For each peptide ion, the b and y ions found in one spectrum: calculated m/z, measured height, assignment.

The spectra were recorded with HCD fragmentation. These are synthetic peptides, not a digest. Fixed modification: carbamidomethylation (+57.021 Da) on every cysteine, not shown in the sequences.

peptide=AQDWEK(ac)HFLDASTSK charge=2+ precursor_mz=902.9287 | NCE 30
ion at 147.113, 390 [y1] | ion at 200.103, 490 [b2] | ion at 234.145, 719 [y2]
ion at 315.130, 689 [b3] | ion at 335.193, 529 [y3] | ion at 422.225, 440 [y4]
ion at 493.262, 979 [y5] | ion at 501.209, 190 [b4] | ion at 588.306, 90 [y10²⁺]
ion at 608.289, 500 [y6] | ion at 630.252, 200 [b5] | ion at 652.828, 80 [y11²⁺]
ion at 656.801, 60 [b10²⁺] | ion at 721.373, 470 [y7] | ion at 745.867, 480 [y12²⁺]
ion at 800.357, 180 [b6] | ion at 803.381, 539 [y13²⁺] | ion at 867.410, 70 [y14²⁺]
ion at 868.441, 749 [y8] | ion at 937.416, 490 [b7] | ion at 1005.500, 999 [y9]
ion at 1084.485, 340 [b8] | ion at 1175.605, 639 [y10] | ion at 1197.569, 190 [b9]
ion at 1304.648, 330 [y11] | ion at 1312.596, 519 [b10] | ion at 1383.633, 170 [b11]
ion at 1490.727, 80 [y12] | ion at 1605.754, 190 [y13]

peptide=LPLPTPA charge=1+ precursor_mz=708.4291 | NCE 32
ion at 187.108, 999 [y2] | ion at 211.144, 280 [b2] | ion at 288.155, 70 [y3]
ion at 324.228, 130 [b3] | ion at 385.208, 390 [y4] | ion at 421.281, 60 [b4]
ion at 498.292, 60 [y5] | ion at 522.329, 150 [b5] | ion at 595.345, 60 [y6]

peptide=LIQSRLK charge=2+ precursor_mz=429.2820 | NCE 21
ion at 227.175, 272 [b2] | ion at 316.198, 182 [y5²⁺] | ion at 372.740, 182 [y6²⁺]
ion at 503.330, 182 [y4] | ion at 631.389, 999 [y5]

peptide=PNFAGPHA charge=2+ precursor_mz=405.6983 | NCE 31
ion at 212.103, 979 [b2] | ion at 227.114, 769 [y2] | ion at 324.167, 789 [y3]
ion at 359.171, 160 [b3] | ion at 381.188, 999 [y4] | ion at 452.225, 809 [y5]
ion at 487.230, 160 [b5] | ion at 584.283, 50 [b6] | ion at 599.294, 719 [y6]
ion at 713.337, 929 [y7]

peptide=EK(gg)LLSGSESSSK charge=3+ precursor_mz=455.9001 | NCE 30
ion at 147.113, 330 [y1] | ion at 234.145, 220 [y2] | ion at 243.140, 30 [b3²⁺]
ion at 312.645, 100 [y6²⁺] | ion at 321.177, 270 [y3] | ion at 372.188, 320 [b2]
ion at 384.672, 50 [y8²⁺] | ion at 408.209, 939 [y4] | ion at 485.272, 430 [b3]
ion at 537.251, 639 [y5] | ion at 598.356, 150 [b4] | ion at 624.284, 559 [y6]
ion at 681.305, 869 [y7] | ion at 685.388, 50 [b5] | ion at 742.409, 80 [b6]
ion at 768.337, 999 [y8] | ion at 881.421, 70 [y9]

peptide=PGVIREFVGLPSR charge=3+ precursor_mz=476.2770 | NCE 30
ion at 155.081, 90 [b2] | ion at 175.119, 40 [y1] | ion at 180.106, 40 [y3²⁺]
ion at 254.150, 30 [b3] | ion at 326.692, 30 [b6²⁺] | ion at 359.204, 220 [y3]
ion at 400.227, 100 [b7²⁺] | ion at 449.761, 30 [b8²⁺] | ion at 472.288, 30 [y4]
ion at 478.272, 50 [b9²⁺] | ion at 529.309, 250 [y5] | ion at 530.799, 40 [y9²⁺]
ion at 587.341, 160 [y10²⁺] | ion at 628.378, 60 [y6] | ion at 636.875, 200 [y11²⁺]
ion at 652.378, 20 [b6] | ion at 665.385, 999 [y12²⁺] | ion at 775.446, 10 [y7]
ion at 799.446, 60 [b7] | ion at 898.515, 20 [b8] | ion at 904.489, 10 [y8]
ion at 955.536, 70 [b9] | ion at 1068.620, 10 [b10]

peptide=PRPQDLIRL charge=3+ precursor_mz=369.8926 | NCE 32
ion at 132.102, 270 [y1] | ion at 240.140, 50 [b4²⁺] | ion at 254.161, 999 [b2]
ion at 288.203, 569 [y2] | ion at 297.653, 180 [b5²⁺] | ion at 401.287, 889 [y3]
ion at 479.272, 50 [b4] | ion at 505.809, 140 [y8²⁺] | ion at 514.371, 410 [y4]
ion at 594.299, 320 [b5] | ion at 629.398, 290 [y5] | ion at 757.457, 140 [y6]
ion at 854.509, 50 [y7]

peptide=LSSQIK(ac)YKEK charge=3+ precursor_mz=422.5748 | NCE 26
ion at 147.113, 70 [y1] | ion at 201.123, 140 [b2] | ion at 276.155, 60 [y2]
ion at 369.213, 20 [y5²⁺] | ion at 404.250, 60 [y3] | ion at 416.214, 30 [b4]
ion at 425.755, 50 [y6²⁺] | ion at 489.785, 80 [y7²⁺] | ion at 529.298, 10 [b5]
ion at 533.301, 480 [y8²⁺] | ion at 567.314, 150 [y4] | ion at 576.817, 999 [y9²⁺]
ion at 737.419, 220 [y5] | ion at 850.503, 200 [y6] | ion at 978.562, 40 [y7]